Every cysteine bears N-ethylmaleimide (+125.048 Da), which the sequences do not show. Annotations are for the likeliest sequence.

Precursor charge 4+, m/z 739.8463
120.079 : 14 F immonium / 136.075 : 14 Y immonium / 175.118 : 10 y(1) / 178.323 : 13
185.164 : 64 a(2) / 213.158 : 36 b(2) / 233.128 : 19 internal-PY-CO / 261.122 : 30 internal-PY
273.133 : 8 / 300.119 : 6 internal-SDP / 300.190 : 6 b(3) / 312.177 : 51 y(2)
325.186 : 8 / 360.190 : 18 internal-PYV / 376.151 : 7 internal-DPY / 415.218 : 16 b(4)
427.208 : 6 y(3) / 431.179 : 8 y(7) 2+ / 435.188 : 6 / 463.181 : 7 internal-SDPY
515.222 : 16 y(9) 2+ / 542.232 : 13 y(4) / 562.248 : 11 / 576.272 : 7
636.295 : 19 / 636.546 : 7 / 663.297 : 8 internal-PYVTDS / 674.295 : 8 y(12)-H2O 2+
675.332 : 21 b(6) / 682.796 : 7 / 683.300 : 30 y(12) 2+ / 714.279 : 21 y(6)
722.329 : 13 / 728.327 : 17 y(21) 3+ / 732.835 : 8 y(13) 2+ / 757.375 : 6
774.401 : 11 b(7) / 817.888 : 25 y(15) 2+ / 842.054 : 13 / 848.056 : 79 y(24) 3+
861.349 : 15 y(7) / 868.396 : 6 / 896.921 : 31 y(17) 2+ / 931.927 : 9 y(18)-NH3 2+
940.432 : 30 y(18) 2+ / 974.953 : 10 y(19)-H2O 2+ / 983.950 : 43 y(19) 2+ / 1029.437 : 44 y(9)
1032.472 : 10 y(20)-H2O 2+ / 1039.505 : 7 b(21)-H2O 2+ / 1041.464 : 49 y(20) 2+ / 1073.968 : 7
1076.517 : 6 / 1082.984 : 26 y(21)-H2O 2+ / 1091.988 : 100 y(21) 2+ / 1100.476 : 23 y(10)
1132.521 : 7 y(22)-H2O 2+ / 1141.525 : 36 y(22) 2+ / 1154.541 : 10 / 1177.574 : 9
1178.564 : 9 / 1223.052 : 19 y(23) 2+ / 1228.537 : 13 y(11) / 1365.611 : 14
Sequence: VLSDPYVTDSSGTGIVHQAPAFGDDDHR
Reliability: very strong
Next best: none in contention
PTMs: none
Bond coverage: 22 of 27
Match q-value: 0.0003
Observed mass: 2955.356 Da
Residues the ladder does not order: V1-L2, G12-T13, G14-I15, P20-A21, G23-D24

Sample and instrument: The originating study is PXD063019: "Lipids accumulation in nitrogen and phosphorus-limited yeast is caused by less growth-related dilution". Organisms in this study: Yarrowia lipolytica and Rhodotorula toruloides. Sample details: strain: IFO0880; material: cells; method: label-free data-dependent acquisition, Orbitrap Fusion Lumos. Protease used: trypsin. The fragmentation method was HCD.